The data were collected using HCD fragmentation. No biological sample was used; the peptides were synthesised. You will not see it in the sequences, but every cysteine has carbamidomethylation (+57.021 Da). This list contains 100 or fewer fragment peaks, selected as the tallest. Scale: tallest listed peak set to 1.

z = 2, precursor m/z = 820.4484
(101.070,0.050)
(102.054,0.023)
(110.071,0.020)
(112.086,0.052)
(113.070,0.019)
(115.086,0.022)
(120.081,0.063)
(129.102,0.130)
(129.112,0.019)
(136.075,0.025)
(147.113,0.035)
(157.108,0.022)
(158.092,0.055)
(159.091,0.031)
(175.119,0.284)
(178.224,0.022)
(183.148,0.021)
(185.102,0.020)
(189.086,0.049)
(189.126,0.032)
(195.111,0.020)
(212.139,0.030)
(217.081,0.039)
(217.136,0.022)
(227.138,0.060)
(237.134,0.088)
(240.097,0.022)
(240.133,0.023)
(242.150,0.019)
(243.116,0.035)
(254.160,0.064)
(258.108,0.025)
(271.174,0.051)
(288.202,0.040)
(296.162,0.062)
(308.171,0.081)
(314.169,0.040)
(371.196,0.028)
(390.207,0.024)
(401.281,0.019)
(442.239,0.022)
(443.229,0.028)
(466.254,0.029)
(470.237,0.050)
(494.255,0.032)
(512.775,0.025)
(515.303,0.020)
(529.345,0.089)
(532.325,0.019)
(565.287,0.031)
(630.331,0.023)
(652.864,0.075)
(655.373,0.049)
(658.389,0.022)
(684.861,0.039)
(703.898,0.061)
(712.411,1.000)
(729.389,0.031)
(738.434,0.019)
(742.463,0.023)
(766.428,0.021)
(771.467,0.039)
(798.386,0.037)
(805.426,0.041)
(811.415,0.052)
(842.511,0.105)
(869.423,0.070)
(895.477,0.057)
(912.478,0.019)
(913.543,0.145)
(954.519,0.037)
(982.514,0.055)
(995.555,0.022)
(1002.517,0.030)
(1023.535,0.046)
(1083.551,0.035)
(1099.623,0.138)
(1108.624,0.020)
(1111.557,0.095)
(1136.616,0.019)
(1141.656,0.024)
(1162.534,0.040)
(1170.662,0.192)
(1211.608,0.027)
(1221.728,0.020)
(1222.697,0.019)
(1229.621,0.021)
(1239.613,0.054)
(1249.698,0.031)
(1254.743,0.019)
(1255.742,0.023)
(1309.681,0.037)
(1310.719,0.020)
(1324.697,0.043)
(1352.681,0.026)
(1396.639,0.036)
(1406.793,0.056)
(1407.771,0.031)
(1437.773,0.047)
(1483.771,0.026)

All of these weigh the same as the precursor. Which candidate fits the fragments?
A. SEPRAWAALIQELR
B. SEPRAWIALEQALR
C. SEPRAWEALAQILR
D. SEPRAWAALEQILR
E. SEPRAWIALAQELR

D fits best. Matched b and y ions by option: 15 for A, 10 for B, 13 for C, 19 for D and 10 for E.

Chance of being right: 99%
Assignments:
y12²⁺ 712.41
y1 175.12
y10 1170.66
y8 913.54
y9 1099.62
y7 842.51
b10 1111.56
y4 529.35
b8 869.42
int(PR) 254.16
int(ALE-H2O) 296.16
y12-NH3²⁺ 703.90
y12-NH3 1406.79
b9 982.51
y1-NH3 158.09
b11 1239.61
immonium R-NH3 112.09
y2-NH3 271.17
b4 470.24
immonium Q 101.07
y11-NH3²⁺ 655.37
a2 189.09
a12 1324.70
int(ALE) 314.17
y2 288.20
y6 771.47
b2 217.08
b7 798.39
a9 954.52
a10 1083.55
immonium W 159.09
a11 1211.61
b12 1352.68
int(EQ) 258.11
immonium E 102.05
a4 442.24
y5 658.39
y1-H2O 157.11
int(EQ-H2O) 240.10
immonium R 129.11
int(QI) 242.15
y3 401.28